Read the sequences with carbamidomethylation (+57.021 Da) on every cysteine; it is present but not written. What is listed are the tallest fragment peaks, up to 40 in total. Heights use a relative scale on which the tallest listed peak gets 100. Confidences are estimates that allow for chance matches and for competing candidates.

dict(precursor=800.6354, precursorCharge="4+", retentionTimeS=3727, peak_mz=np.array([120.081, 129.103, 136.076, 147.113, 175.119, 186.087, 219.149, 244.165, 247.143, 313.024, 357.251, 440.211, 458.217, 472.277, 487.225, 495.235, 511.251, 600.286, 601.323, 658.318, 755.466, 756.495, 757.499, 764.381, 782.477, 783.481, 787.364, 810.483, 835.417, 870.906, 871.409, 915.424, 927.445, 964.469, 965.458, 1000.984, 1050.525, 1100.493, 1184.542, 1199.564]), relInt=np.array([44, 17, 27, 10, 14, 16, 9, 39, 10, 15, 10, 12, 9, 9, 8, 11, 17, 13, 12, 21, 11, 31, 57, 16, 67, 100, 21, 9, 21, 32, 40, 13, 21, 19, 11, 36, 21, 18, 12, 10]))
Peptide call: NPLDAFEQGQVFLGNKEQGYEAYEDLPK
Match confidence: 95%
PTMs: none; Calculated mass: 3198.5146 Da; Precursor error: -0.6 ppm; Explained intensity: 60%; Order not shown by the fragments: N1-D4, G9-Q10, G14-Q18, G19-Y20
Peak annotations: 120.081 Imm-F; 129.103 y1-H2O; 136.076 Imm-Y; 147.113 y1; 186.087 internal-QG; 219.149 internal-VF-CO; 244.165 y2; 247.143 internal-VF; 357.251 y3; 440.211 b4; 472.277 y4; 511.251 b5; 601.323 y5; 658.318 b6; 764.381 y6; 787.364 b7; 835.417 y7; 870.906 y15²⁺; 871.409 y15²⁺ isotope; 915.424 b8; 927.445 y16²⁺; 964.469 y8; 1000.984 y17²⁺; 1050.525 y18²⁺; 1100.493 b10; 1184.542 y10; 1199.564 b11

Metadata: Sample source (organism): Homo sapiens. Peptides were produced with trypsin as the protease. Tandem mass spectra were obtained by HCD.